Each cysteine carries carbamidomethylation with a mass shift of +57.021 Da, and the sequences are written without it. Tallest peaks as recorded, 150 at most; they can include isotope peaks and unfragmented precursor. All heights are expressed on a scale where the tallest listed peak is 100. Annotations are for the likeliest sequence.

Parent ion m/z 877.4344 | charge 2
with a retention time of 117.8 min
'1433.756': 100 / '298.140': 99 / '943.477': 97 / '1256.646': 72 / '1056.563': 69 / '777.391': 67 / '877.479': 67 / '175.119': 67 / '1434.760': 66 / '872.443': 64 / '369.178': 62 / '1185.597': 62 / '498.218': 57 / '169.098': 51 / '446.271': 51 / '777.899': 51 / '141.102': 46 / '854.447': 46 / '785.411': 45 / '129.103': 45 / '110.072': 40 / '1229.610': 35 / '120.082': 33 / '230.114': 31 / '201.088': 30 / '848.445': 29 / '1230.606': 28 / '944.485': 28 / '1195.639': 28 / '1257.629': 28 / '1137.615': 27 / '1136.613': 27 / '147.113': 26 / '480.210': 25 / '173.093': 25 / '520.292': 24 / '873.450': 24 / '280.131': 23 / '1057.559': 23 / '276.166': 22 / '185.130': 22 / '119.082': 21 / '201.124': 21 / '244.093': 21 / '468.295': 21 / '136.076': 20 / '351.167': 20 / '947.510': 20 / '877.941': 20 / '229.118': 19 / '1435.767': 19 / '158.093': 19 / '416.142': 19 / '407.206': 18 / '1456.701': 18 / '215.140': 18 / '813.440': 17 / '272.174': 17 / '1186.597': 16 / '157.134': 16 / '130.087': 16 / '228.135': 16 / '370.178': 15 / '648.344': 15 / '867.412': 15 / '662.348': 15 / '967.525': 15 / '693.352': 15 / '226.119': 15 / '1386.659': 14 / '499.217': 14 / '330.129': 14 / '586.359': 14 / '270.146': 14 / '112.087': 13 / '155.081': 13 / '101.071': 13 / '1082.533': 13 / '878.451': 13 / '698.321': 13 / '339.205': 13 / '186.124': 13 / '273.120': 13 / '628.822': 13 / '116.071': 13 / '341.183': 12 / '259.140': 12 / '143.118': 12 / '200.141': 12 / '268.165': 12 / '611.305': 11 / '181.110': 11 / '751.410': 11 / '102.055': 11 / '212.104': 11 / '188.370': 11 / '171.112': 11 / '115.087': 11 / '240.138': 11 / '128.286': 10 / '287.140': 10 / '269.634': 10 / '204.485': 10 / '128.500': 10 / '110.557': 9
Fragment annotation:
175.119  y1
276.166  y2
407.206  y3
520.292  y4
648.344  y5
785.411  y6
872.443  y7
943.477  y8
1056.563  y9
1185.597  y10
1256.646  y11
628.822  y11(2+)
693.352  y12(2+)
1456.701  y13
777.391  y14(2+)
201.088  b2
298.140  b3
369.178  b4
498.218  b5
158.093  y1-17
259.140  y2-17
280.131  b3-18
351.167  b4-18
480.210  b5-18
102.055  a1
173.093  a2
270.146  a3
341.183  a4
141.102  int. AP-28
157.134  int. IA-28
169.098  int. AP
185.130  int. IA
330.129  int. EAE
611.305  int. PAEAEI
101.071  imm(Q)
110.072  imm(H)
112.087  imm(R-17)
370.178  b4 isotope
499.217  b5 isotope
777.899  y14(2+) isotope
873.450  y7 isotope
944.485  y8 isotope
1057.559  y9 isotope
1186.597  y10 isotope
Leading candidate: EAPAEAEIASHQLMTR - 99%
Elemental formula: C73H120N22O26S
Precursor error: +4.4 ppm
Protein's organism: Bordetella bronchiseptica
Neutral mass: 1752.854 Da
Order not shown by the fragments: E1-A2

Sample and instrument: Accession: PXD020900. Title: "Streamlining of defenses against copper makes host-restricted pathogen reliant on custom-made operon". The sample derives from Bordetella bronchiseptica. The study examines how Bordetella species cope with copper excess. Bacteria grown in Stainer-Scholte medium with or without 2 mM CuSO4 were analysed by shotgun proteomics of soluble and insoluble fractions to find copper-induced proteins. French press lysis; ultracentrifugation into soluble and insoluble fractions; short SDS-PAGE stacking, one gel slice per sample, in-gel trypsin digestion; nanoLC C18 500 mm, 170 min gradient; Q Exactive HCD top-15 DDA. Sample conditions: material: cells; medium: Stainer-Scholte medium. Protease: trypsin. Tandem mass spectra were obtained on Q Exactive.